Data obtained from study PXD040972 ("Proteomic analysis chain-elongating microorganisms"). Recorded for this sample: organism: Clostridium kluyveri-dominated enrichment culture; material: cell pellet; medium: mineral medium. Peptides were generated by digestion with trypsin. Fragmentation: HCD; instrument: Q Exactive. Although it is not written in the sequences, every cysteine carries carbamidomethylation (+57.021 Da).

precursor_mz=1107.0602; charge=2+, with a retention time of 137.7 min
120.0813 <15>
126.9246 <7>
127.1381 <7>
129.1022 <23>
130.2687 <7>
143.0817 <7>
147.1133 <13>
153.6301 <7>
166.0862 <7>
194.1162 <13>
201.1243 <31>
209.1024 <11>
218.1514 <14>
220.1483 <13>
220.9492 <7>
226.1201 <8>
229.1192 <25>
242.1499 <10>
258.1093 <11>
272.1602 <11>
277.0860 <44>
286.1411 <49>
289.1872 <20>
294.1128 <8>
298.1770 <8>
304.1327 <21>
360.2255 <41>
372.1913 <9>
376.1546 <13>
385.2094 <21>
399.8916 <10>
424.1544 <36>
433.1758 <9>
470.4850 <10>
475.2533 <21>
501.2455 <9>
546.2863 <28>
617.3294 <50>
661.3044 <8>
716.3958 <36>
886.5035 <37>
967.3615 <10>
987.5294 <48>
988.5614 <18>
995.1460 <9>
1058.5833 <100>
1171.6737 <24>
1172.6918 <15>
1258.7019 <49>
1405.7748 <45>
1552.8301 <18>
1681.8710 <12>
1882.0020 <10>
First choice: DLGVM[Oxidation]EFFSIATGIVAADAAAK (near certain)
PTMs: oxidation on M5; Chemical formula: C99H157N23O32S; Monoisotopic mass: 2212.1086 Da; Mass error: -1.2 ppm; Bonds covered: 18 of 21; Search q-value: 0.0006; Order not shown by the fragments: D1-L2, A11-T12, G13-I14
Annotation: 120.0813 is immonium F, 129.1022 is y1-H2O, 143.0817 is internal-AA, 147.1133 is y1, 201.1243 is a2, 218.1514 is y2, 229.1192 is b2, 242.1499 is internal-VAA, 258.1093 is internal-AAD, 272.1602 is y3-NH3, 277.0860 is internal-M[Oxidation]E, 286.1411 is b3, 289.1872 is y3, 304.1327 is internal-GVM[Oxidation], 360.2255 is y4, 376.1546 is internal-VM[Oxidation]E, 385.2094 is b4, 424.1544 is internal-M[Oxidation]EF, 433.1758 is internal-GVM[Oxidation]E, 475.2533 is y5, 546.2863 is y6, 617.3294 is y7, 716.3958 is y8, 886.5035 is y10, 1058.5833 is y12, 1171.6737 is y13, 1258.7019 is y14, 1405.7748 is y15, 1552.8301 is y16, 1681.8710 is y17